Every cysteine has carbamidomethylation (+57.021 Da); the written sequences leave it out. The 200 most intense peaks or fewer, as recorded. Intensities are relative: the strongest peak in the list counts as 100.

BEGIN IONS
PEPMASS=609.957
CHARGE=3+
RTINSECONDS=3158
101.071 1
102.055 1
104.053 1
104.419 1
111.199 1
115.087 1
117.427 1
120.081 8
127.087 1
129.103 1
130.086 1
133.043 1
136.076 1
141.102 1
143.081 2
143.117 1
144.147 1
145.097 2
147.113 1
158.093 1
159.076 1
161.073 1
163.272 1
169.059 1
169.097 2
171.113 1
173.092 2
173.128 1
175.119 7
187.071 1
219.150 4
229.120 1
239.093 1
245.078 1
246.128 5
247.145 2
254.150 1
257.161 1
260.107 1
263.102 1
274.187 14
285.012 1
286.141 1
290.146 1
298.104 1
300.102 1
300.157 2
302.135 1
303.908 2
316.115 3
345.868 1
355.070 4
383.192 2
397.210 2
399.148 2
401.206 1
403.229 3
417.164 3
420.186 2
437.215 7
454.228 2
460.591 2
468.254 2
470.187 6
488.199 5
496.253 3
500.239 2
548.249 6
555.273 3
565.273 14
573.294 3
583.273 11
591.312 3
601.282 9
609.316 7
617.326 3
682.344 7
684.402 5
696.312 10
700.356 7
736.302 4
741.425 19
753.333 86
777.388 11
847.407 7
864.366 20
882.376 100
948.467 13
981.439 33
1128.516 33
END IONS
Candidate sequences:
- TAEDALVFVEGMQFDR 99%
Modifications: none | Monoisotopic mass: 1826.8509 Da | Intensity explained: 75% | Source protein: Uncharacterized protein (PPAR00522_LOCUS17685, A0A7S0VJG3) | Precursor neutral mass: 1826.849 Da
Peak annotations:
- 101.071: immonium Q
- 102.055: immonium E
- 104.053: immonium M
- 120.081: immonium F
- 145.097: a2
- 158.093: y1-NH3
- 159.076: int DA-CO
- 173.092: b2
- 175.119: y1
- 187.071: int DA
- 219.150: int VF-CO
- 229.120: int VE
- 245.078: int ED
- 247.145: int VF
- 260.107: int MQ
- 263.102: int FD
- 286.141: int VEG
- 290.146: y2
- 298.104: int AED-H2O
- 300.157: int DAL
- 302.135: b3
- 316.115: int AED
- 399.148: b4-H2O
- 417.164: b4
- 420.186: y3-NH3
- 437.215: y3
- 470.187: b5-H2O
- 488.199: b5
- 548.249: y4-NH3
- 565.273: y4
- 583.273: b6-H2O
- 601.282: b6
- 682.344: b7-H2O
- 696.312: y5
- 700.356: b7
- 736.302: y6-NH3
- 753.333: y6
- 864.366: y7-H2O
- 882.376: y7
- 981.439: y8
- 1128.516: y9

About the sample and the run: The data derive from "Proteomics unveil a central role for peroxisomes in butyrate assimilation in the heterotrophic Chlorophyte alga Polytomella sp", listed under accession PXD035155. The origin of the sample is Polytomella sp. SAG 198.80. Digestion was done with trypsin. The instrument used was Q Exactive HF.